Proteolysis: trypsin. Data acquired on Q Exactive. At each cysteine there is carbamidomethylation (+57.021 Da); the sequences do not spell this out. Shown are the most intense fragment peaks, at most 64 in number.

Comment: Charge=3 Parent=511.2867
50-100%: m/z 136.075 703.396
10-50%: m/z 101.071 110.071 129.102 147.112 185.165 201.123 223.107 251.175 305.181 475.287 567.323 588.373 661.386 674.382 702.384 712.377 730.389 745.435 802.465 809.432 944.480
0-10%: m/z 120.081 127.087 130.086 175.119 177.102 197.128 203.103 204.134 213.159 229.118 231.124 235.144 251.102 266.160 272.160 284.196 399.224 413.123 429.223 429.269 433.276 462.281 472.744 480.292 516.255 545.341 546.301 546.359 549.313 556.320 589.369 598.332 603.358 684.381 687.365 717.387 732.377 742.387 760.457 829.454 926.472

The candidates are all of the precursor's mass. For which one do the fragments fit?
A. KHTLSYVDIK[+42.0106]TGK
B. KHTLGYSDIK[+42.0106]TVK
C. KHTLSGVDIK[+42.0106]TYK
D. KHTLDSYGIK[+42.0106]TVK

KHTLSYVDIK[+42.0106]TGK, candidate A.

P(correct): 99%
Assignments: imm H at 110.071, y1-H2O at 129.102, y1-NH3 at 130.086, imm Y at 136.075, y1 at 147.112, internal-LS at 201.123, y2 at 204.134, internal-SY-CO at 223.107, internal-DI at 229.118, internal-SY at 251.102, b2 at 266.160, internal-K[+42.0106]T at 272.160, internal-IK[+42.0106] at 284.196, y3 at 305.181, internal-DIK[+42.0106] at 399.224, b4-H2O at 462.281, b8 2+ at 472.744, y4 at 475.287, b4 at 480.292, b5-H2O at 549.313, b5 at 567.323, y5 at 588.373, y12 2+ at 702.384, y6 at 703.396, b6-H2O at 712.377, b6 at 730.389, y7 at 802.465, b7 at 829.454, b8-H2O at 926.472, b8 at 944.480